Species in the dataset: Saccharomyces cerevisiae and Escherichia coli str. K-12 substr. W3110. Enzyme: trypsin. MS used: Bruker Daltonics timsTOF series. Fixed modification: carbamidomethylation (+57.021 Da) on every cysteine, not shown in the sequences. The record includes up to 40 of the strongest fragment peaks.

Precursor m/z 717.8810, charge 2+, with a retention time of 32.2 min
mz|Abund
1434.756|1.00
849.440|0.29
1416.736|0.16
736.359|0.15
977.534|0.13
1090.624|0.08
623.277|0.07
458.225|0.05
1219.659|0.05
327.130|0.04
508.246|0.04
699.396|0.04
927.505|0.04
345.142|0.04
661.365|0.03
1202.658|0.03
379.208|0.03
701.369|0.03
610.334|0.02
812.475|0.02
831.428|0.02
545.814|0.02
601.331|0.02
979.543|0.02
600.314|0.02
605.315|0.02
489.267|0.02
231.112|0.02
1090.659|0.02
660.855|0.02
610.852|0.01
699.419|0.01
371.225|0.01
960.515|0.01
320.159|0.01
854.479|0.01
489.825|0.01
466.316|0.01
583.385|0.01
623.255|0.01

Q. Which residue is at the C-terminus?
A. Arginine, i.e. R.

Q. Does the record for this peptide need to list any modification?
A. No, none to report.

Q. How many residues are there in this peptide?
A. 12 amino acid residues.

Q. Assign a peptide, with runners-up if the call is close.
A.
* NTELKLIDEFGR: 99%

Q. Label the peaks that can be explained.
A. 327.130 is b3-H2O, 345.142 is b3, 371.225 is ELK internal, 379.208 is y3, 458.225 is b4, 489.267 is y8²⁺, 508.246 is y4, 545.814 is y9²⁺, 601.331 is y10-H2O²⁺, 610.334 is y10²⁺, 623.277 is y5, 660.855 is y11²⁺, 699.396 is b6, 736.359 is y6, 812.475 is b7, 831.428 is y7-H2O, 849.440 is y7, 927.505 is b8, 960.515 is y8-NH3, 977.534 is y8, 1090.624 is y9, 1202.658 is y10-NH3, 1219.659 is y10, 1434.756 is prec

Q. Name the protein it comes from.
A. DNA-directed RNA polymerase subunit beta' (rpoC, P0A8T8, Escherichia coli), residues 979 to 990.

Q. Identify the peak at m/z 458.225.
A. m/z 458.225 corresponds to b4, i.e. the first 4 residues (NTEL), charge 1+.

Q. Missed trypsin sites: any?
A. 1, after K5.